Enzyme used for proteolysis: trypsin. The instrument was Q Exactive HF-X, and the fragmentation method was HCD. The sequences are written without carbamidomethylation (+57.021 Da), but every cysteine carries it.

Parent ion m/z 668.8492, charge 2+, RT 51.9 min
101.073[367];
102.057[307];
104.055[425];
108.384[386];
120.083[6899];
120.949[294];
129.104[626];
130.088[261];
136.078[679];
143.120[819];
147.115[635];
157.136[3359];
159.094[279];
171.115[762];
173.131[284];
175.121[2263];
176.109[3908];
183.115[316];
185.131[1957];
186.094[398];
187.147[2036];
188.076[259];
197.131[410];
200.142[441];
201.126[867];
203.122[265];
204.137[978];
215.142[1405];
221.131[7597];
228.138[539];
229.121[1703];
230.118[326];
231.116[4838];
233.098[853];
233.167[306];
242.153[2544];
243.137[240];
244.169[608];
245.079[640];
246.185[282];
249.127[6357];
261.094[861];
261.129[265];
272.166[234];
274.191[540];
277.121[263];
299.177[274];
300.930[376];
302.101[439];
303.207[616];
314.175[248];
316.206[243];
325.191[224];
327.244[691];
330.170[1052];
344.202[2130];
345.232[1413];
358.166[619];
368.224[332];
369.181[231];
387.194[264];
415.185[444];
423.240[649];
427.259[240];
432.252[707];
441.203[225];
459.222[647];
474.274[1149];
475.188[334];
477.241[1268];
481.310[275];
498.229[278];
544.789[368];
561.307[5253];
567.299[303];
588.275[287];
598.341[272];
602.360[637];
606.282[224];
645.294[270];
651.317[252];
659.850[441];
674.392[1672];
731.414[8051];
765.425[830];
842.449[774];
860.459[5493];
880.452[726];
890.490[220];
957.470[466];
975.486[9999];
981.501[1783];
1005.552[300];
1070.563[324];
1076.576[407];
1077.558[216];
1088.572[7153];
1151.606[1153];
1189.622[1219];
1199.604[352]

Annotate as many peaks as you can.
102.057 imm(E), 120.083 imm(F), 143.120 int. GL-CO, 171.115 int. GL, 173.131 int. LS-CO, 175.121 y1+, 183.115 int. LS-H2O, 187.147 int. TL-CO, 197.131 int. TL-H2O, 201.126 int. LS, 215.142 int. TL, 221.131 a2+, 229.121 int. LD, 231.116 b2-H2O+, 245.079 int. DE, 249.127 b2+, 274.191 y2+, 302.101 int. DEG, 330.170 int. TLD, 344.202 b3-H2O+, 345.232 y3+, 358.166 int. LDE, 387.194 int. EGLS, 415.185 int. LDEG, 474.274 y4+, 477.241 b4+, 544.789 y10++, 561.307 y5+, 588.275 b5-H2O+, 606.282 b5+, 645.294 b6-H2O+, 659.850 p-H2O++, 674.392 y6+, 731.414 y7+, 842.449 y8-H2O+, 860.459 y8+, 957.470 y9-H2O+, 975.486 y9+, 1070.563 y10-H2O+, 1088.572 y10+, 1189.622 y11+

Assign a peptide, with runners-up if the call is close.
  FTLDEGLSEAVR - 99%

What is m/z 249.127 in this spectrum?
At m/z 249.127: b2+, corresponding to the first 2 residues (FT), charge 1+.

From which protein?
Valine--tRNA ligase (valS, A0A7Z8CWU0, Carnobacterium divergens), residues 148 to 159.

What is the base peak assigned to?
The annotation at m/z 975.486 is y9+, which stands for the last 9 residues (DEGLSEAVR), charge 1+.

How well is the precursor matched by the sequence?
Error +12.6 ppm vs. calculated m/z 668.8408.